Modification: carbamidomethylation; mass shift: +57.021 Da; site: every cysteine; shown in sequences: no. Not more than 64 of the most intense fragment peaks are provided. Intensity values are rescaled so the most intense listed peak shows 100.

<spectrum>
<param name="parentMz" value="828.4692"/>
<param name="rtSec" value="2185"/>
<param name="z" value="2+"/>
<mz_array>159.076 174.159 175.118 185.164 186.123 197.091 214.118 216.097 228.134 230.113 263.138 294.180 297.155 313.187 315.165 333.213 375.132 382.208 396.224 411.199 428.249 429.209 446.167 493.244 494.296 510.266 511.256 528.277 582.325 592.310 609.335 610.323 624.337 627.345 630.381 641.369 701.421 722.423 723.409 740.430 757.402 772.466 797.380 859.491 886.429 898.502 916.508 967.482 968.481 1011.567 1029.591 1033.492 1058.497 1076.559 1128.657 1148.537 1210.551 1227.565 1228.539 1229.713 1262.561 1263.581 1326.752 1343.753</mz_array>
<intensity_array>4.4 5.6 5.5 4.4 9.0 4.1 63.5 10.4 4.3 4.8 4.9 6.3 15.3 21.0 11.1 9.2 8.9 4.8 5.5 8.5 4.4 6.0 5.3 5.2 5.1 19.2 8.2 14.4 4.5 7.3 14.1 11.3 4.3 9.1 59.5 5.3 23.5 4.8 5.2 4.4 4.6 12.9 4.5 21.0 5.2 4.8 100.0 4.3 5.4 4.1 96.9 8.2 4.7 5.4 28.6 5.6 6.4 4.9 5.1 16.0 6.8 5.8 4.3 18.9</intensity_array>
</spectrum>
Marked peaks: y10 (916.508); y11 (1029.591); b2 (214.118); y6 (630.381); y12 (1128.657); y7 (701.421); y9 (859.491); b3 (313.187); b5-18 (510.266); y14 (1343.753); y13 (1229.713); int(VNT-18) (297.155); b5 (528.277); b6-18 (609.335); b6-17 (610.323); int(VNT) (315.165); int(NT) (216.097); y3 (333.213); b6 (627.345); a2 (186.123); b5-17 (511.256); int(NVNT) (429.209); b7-17 (723.409); y10-18 (898.502); b7-18 (722.423); int(SAA) (230.113); int(SA) (159.076); int(NTVL) (428.249); b7 (740.430); b2-17 (197.091)
Call: VNVNTVLGSAAPSLSVK
Conf.: 0.99
PTMs: none
Formula: C72H126N20O24
Calculated mass: 1654.9254 Da
Share of listed intensity explained: 76%
Residues whose order the peaks leave open: V1-N2, S9-A10, P12-L14, S15-K17

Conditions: The sample under study is from Nicotiana benthamiana. Sample details: material: leaf; treatment: biotin labelling; time: 2 h; extract: streptavidin enrichment of biotinylated proteins. Peptides were generated by digestion with trypsin. These are HCD spectra acquired on Q Exactive.